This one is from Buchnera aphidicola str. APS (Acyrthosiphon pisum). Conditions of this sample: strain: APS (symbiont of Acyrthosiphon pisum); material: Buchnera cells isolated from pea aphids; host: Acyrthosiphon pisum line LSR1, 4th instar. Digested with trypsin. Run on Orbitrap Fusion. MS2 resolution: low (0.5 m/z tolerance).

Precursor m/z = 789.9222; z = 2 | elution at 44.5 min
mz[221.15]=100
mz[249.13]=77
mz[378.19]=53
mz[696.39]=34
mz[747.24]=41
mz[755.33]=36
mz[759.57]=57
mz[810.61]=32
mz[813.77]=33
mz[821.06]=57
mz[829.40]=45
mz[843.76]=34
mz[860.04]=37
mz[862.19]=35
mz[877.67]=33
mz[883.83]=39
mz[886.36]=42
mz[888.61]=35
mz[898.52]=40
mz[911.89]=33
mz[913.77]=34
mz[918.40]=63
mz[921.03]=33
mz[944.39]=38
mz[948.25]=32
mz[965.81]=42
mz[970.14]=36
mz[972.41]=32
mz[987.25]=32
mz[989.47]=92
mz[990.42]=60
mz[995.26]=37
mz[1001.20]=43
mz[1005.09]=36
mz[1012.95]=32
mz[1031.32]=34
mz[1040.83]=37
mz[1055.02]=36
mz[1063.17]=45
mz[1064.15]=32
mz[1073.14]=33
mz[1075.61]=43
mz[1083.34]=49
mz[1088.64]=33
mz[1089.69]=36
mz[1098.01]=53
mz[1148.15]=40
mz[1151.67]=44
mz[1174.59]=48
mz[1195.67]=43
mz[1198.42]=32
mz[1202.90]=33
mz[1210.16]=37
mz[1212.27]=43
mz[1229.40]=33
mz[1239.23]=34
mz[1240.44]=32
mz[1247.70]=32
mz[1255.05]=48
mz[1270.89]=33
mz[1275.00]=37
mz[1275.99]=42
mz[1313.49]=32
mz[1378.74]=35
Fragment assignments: 759.57 = y7, 888.61 = y8 +E, 989.47 = y9 +T, 1088.64 = y10 +V, 249.13 = b2 +TF, 378.19 = b3 +E, 1247.70 = b11, 221.15 = a2, 990.42 = y9 M+1
Possible identities:
* TFELVTESLLNANK (99%)
Modified residues: none; Elemental formula: C70H115N17O24; Calculated mass: 1577.8301 Da; Error: -0.2 ppm; Share of listed intensity explained: 20%; Bond coverage: 7 of 13; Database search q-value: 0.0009; Protein match: Metalloprotease TldD homolog (tldD, P57478); Position in protein: 2-15; Observed mass: 1577.830 Da; Stretches of unproven order: T1-F2, S8-N11, A12-K14